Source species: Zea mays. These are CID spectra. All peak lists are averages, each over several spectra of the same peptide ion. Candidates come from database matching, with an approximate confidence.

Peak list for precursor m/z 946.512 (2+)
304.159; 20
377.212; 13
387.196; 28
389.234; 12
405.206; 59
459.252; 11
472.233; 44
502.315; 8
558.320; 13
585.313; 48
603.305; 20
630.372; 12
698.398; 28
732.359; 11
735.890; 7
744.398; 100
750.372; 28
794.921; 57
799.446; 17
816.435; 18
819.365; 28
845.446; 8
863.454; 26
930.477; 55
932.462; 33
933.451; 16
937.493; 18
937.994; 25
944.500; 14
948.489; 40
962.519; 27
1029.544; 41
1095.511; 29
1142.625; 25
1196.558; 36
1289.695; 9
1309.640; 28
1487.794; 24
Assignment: FGVTPTFLVNADQIEIK (99%)
Modified residues: none
Elemental formula: C88H138N20O26
Bond coverage: 10 of 16
From protein: Ferredoxin-dependent glutamate synthase, chloroplastic (GLSF, P23225)
Residues: 1042-1058
Order not shown by the fragments: F1-V3, P5-T6, A11-D12, E15-K17
Fragment assignments: b3 = 304.159 | a4 = 377.212 | b4-H2O = 387.196 | y3 = 389.234 | b4 = 405.206 | internal PTFL = 459.252 | y4 = 502.315 | internal PTFLV = 558.320 | b6 = 603.305 | y5 = 630.372 | b7-H2O = 732.359 | y13-NH3^2 = 735.890 | y13^2 = 744.398 | b7 = 750.372 | y14^2 = 794.921 | y7 = 816.435 | b8-H2O = 845.446 | b8 = 863.454 | y8 = 930.477 | precursor-H2O^2 = 937.493 | precursor-NH3^2 = 937.994 | b9 = 962.519 | y9 = 1029.544 | y10 = 1142.625 | y11 = 1289.695 | y13 = 1487.794